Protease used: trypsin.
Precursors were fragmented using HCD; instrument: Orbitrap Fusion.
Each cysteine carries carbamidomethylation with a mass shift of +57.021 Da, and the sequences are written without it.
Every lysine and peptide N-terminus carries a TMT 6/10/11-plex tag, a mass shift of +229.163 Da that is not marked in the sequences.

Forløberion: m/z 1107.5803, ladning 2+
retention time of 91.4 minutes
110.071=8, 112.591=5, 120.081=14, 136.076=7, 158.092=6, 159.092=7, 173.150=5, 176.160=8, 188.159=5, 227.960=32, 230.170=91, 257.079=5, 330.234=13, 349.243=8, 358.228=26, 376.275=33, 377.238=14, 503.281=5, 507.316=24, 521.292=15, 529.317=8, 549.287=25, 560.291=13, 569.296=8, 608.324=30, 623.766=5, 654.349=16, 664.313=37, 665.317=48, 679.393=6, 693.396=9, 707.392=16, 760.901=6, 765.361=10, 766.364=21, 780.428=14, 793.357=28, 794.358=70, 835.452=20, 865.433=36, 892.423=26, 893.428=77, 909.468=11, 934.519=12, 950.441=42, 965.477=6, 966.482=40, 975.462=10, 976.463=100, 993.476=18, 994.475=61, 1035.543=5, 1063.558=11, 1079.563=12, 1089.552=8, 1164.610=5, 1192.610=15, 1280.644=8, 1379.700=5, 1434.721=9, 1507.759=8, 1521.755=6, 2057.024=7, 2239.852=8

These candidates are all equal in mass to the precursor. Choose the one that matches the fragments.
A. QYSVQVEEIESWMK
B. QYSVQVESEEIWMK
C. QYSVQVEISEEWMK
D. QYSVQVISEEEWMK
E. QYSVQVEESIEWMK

The answer is A, QYSVQVEEIESWMK.

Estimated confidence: 99%
Ion assignments: 376.275: y1 | 507.316: y2 | 693.396: y3 | 780.428: y4 | 909.468: y5 | 1280.644: y8 | 1379.700: y9 | 1507.759: y10 | 358.228: b1 | 521.292: b2 | 608.324: b3 | 707.392: b4 | 835.452: b5 | 934.519: b6 | 1063.558: b7 | 1192.610: b8 | 1434.721: b10 | 1521.755: b11 | 503.281: b2-H2O | 330.234: a1 | 679.393: a4 | 1164.610: a8 | 136.076: immonium Y | 159.092: immonium W | 230.170: intact tag